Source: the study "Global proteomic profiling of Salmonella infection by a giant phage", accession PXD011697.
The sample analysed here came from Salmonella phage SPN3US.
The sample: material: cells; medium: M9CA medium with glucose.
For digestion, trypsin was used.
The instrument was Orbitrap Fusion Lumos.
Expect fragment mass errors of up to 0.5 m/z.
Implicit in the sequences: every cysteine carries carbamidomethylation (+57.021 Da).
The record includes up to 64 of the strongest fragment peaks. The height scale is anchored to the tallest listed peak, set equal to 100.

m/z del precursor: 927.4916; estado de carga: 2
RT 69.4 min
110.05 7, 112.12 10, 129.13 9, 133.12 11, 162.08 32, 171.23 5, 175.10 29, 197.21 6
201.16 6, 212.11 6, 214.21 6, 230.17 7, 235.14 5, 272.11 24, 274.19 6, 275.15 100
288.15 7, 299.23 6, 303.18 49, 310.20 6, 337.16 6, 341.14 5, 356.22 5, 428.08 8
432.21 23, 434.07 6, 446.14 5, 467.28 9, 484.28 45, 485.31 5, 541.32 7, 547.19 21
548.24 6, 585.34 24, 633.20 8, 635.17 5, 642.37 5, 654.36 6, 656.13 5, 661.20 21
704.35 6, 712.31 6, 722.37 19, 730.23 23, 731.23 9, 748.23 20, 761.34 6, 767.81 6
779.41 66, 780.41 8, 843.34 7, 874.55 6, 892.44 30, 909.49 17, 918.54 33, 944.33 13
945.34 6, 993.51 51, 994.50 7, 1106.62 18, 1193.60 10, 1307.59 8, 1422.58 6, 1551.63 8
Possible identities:
1. [Delta:H(2)C(2)]-IYEDNSLTIGHTPLVR [85%]
2. none of these [15%]
Modifications: an acetaldehyde adduct on the N-terminus
Calculated monoisotopic mass: 1852.9683 Da
Error: +0.2 ppm
Intensity explained: 75%
Measured neutral mass: 1852.969 Da
Peaks accounted for: 110.05 -> immonium H | 112.12 -> a1 | 175.10 -> y1 | 274.19 -> y2 | 275.15 -> a2 | 303.18 -> b2 | 432.21 -> b3 | 467.28 -> y4-NH3 | 484.28 -> y4 | 485.31 -> y4 iso1 | 547.19 -> b4 | 548.24 -> b4 iso1 | 585.34 -> y5 | 633.20 -> a5 | 654.36 -> y12^2 | 661.20 -> b5 | 704.35 -> y6-H2O | 722.37 -> y6 | 730.23 -> b6-H2O | 748.23 -> b6 | 761.34 -> y7-H2O | 779.41 -> y7 | 780.41 -> y7 iso1 | 843.34 -> b7-H2O | 874.55 -> y8-H2O | 892.44 -> y8 | 918.54 -> prec-H2O^2 | 944.33 -> b8-H2O | 993.51 -> y9 | 994.50 -> y9 iso1 | 1106.62 -> y10 | 1193.60 -> y11 | 1307.59 -> y12 | 1422.58 -> y13 | 1551.63 -> y14